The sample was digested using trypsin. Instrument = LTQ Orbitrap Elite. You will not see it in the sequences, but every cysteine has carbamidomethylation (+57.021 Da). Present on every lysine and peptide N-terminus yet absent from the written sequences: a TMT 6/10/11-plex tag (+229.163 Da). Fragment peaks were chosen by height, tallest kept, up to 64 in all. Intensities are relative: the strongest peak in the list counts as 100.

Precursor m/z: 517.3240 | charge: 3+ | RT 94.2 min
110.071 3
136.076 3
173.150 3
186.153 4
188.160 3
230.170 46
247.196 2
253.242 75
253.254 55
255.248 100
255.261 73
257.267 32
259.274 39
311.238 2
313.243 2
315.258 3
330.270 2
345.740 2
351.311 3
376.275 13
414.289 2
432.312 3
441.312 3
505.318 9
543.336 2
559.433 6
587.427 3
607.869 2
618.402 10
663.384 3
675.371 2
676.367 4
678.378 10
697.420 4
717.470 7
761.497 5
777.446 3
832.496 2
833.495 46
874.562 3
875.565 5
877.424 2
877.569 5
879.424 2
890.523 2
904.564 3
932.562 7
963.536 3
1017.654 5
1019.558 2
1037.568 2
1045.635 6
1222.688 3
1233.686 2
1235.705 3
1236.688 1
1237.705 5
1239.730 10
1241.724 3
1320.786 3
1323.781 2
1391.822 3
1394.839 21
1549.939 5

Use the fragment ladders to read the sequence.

The uncharged mass of the precursor at m/z 517.3240 (3+) is 1548.950 Da.

y ions, from the C-terminus, starting at water plus a proton (19.018):
y1 376.275: +357.257 = K(+229.16)
y2 505.318: +129.043 = E
y3 618.402: +113.084 = L/I
y4 717.470: +99.068 = V
y5 832.496: +115.026 = D
y6 963.536: +131.040 = M
Last y -> MH+ (whole peptide): 586.42 = K(+229.16) with the terminal +229.16

b ions in order from the N-terminus, measured from a proton (1.007):
b1 587.427: +586.420 = K(+229.16) with the terminal +229.16
b3 833.495: +246.068 = a gap that may be D + M (this step gives no order)
b4 932.562: +99.067 = V
Step from the final b ion to the whole peptide (MH+ - H2O): 599.38 = unidentified residues

Peptide: KMDVLEK | calculated mass: 1548.952 Da. The steps do not tell L from I, so the letters chosen there are not shown by the ladders.

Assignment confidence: 99%
Explained peaks: 376.275 -> y1 +K, 505.318 -> y2 +E, 618.402 -> y3 +L, 717.470 -> y4 +V, 832.496 -> y5 +D, 963.536 -> y6 +M, 587.427 -> b1 +K, 833.495 -> b3 +MD, 932.562 -> b4 +V, 559.433 -> a1, 904.564 -> a4, 230.170 -> whole tag